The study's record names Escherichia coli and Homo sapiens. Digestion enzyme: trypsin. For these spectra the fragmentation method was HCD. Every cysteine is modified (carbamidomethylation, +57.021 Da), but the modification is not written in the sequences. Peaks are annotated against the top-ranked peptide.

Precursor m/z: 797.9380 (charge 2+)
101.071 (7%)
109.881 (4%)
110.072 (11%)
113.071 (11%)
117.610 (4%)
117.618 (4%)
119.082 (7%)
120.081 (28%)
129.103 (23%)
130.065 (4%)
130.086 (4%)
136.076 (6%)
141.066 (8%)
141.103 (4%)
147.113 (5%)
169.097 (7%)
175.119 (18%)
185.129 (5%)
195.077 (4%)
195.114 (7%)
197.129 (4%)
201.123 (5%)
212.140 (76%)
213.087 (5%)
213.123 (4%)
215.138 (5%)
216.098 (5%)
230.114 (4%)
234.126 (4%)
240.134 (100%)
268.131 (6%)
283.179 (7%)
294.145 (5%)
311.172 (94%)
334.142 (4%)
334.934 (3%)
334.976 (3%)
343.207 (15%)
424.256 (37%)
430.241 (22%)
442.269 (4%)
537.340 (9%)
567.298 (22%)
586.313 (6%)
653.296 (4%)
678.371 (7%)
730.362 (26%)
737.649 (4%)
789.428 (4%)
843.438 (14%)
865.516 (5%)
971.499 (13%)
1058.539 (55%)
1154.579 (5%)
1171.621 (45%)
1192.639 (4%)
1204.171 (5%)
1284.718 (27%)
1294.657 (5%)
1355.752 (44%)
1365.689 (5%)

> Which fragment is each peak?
{"101.071": "Q immonium", "110.072": "H immonium", "113.071": "a1", "136.076": "Y immonium", "141.066": "b1", "141.103": "PA-CO internal", "169.097": "PA internal", "175.119": "y1", "185.129": "AL internal", "201.123": "LS internal", "212.140": "a2", "216.098": "SQ internal", "240.134": "b2", "283.179": "a3", "294.145": "b3-NH3", "311.172": "b3", "343.207": "y3", "424.256": "b4", "430.241": "y4", "442.269": "LLSQ internal", "537.340": "b5", "567.298": "y5", "586.313": "y10 2+", "678.371": "y12 2+", "730.362": "y6", "789.428": "precursor-NH3 2+", "843.438": "y7", "865.516": "b8", "971.499": "y8", "1058.539": "y9", "1171.621": "y10", "1284.718": "y11", "1355.752": "y12"}

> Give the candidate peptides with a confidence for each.
1. [Delta:H(2)C(2)]-NVALLSQLYHSPAR, 85%

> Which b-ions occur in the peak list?
b1, b2, b3, b4, b5 and b8.

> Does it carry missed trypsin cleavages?
Zero missed sites.

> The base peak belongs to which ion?
m/z 240.134 is identified as b2, representing the first 2 residues (NV), charge 1+.